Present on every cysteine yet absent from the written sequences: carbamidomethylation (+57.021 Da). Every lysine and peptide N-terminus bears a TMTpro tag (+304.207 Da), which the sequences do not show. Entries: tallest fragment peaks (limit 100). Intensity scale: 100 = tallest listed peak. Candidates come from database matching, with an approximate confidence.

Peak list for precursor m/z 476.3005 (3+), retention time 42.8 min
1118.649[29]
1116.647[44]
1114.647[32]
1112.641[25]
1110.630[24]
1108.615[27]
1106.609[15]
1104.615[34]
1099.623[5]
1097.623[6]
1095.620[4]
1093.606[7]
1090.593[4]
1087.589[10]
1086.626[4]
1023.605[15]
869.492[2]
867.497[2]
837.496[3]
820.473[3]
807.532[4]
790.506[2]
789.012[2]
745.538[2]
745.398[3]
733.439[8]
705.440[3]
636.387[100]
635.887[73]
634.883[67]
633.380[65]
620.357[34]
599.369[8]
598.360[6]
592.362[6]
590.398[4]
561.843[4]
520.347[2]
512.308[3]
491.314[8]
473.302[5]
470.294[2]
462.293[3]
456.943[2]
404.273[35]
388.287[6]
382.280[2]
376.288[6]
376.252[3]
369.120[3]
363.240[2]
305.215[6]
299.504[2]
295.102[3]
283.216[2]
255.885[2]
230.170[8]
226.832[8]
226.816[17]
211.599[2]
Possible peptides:
1. VSEISKR (98%)
Calculated mass: 1425.8801 Da
Explained intensity: 18%
Bonds covered: 5 of 6
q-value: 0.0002
Protein match: ATP synthase subunit delta (atpH, Q6MGM4)
Residues: 3-9
Protein's organism: Bdellovibrio bacteriovorus
Observed mass: 1425.880 Da
Interpreted peaks: cleaved tag (305.215) | a1 (376.288) | y4^2+ (404.273) | parent-H2O^3+ (470.294) | b2-H2O (473.302) | b2 (491.314) | y6^2+ (512.308) | y2-NH3 (590.398) | a3 (592.362) | b3 (620.357) | a4 (705.440) | b4 (733.439) | y4-NH3 (790.506) | y4 (807.532) | b5 (820.473) | y6 (1023.605)

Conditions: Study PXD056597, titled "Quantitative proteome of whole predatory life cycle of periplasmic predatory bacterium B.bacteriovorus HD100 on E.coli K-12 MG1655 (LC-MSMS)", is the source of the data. The sample is from Bdellovibrio bacteriovorus HD100. The sample: strain: HD100 and K-12 MG1655; material: cell pellet; genotype: wild type; medium: Ca/HEPES buffer. Proteins were subjected to digestion with trypsin. Spectra from Orbitrap Fusion Lumos.